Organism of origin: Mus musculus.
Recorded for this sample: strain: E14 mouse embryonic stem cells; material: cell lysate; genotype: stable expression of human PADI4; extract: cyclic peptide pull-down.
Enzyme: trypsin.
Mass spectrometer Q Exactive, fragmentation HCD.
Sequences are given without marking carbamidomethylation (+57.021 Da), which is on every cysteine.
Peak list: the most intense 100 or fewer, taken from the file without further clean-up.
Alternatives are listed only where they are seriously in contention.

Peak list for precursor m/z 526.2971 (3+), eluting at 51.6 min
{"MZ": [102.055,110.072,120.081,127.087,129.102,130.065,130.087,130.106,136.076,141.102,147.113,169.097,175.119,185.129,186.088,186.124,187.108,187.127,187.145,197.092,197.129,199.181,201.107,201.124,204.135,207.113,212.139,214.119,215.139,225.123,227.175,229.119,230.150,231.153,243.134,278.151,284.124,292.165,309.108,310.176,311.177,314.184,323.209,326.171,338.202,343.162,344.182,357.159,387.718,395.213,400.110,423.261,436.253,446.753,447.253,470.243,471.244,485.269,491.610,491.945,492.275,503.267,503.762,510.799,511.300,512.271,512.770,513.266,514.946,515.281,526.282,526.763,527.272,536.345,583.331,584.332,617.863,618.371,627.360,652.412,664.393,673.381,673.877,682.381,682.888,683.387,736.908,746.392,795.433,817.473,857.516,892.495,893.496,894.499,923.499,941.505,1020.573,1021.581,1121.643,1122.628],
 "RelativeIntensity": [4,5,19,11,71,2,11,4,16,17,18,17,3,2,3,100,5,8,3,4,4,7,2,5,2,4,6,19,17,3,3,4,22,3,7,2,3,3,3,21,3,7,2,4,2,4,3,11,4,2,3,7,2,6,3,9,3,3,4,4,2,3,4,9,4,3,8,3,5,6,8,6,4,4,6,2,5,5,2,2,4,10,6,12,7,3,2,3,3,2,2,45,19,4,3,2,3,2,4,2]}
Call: NVELTKPMQILYK
Conf.: 99%
Modified residues: none
Elemental formula: C72H121N17O20S
Intensity explained: 75%
Measured neutral mass: 1575.869 Da
Fragment matches: 102.055 is immonium E | 129.102 is y1-H2O | 130.087 is y1-NH3 | 130.106 is y1-H2O isotope | 136.076 is immonium Y | 147.113 is y1 | 186.124 is a2 | 187.127 is a2 isotope | 187.145 is internal LT-CO | 197.092 is b2-NH3 | 197.129 is internal LT-H2O | 199.181 is internal IL-CO | 201.124 is internal VE-CO | 212.139 is internal TK-H2O | 214.119 is b2 | 215.139 is internal LT | 225.123 is internal EL-H2O | 227.175 is internal IL | 229.119 is internal VE | 230.150 is internal TK | 231.153 is internal TK isotope | 243.134 is internal EL | 292.165 is y2-H2O | 310.176 is y2 | 311.177 is y2 isotope | 326.171 is internal ELT-H2O | 343.162 is b3 | 344.182 is internal ELT | 357.159 is internal PMQ | 423.261 is y3 | 446.753 is y7^2 | 447.253 is y7^2 isotope | 470.243 is internal PMQI | 471.244 is internal PMQI isotope | 510.799 is y8^2 | 511.300 is y8^2 isotope | 512.271 is b9-H2O^2 | 512.770 is b9-NH3^2 | 536.345 is y4 | 583.331 is internal PMQIL | 584.332 is internal PMQIL isotope | 617.863 is y10^2 | 664.393 is y5 | 673.381 is y11-H2O^2 | 673.877 is y11-H2O^2 isotope | 682.381 is y11^2 | 682.888 is y11^2 isotope | 683.387 is y11^2 2nd isotope | 746.392 is internal PMQILY | 795.433 is y6 | 892.495 is y7 | 893.496 is y7 isotope | 894.499 is y7 2nd isotope | 1020.573 is y8 | 1021.581 is y8 isotope | 1121.643 is y9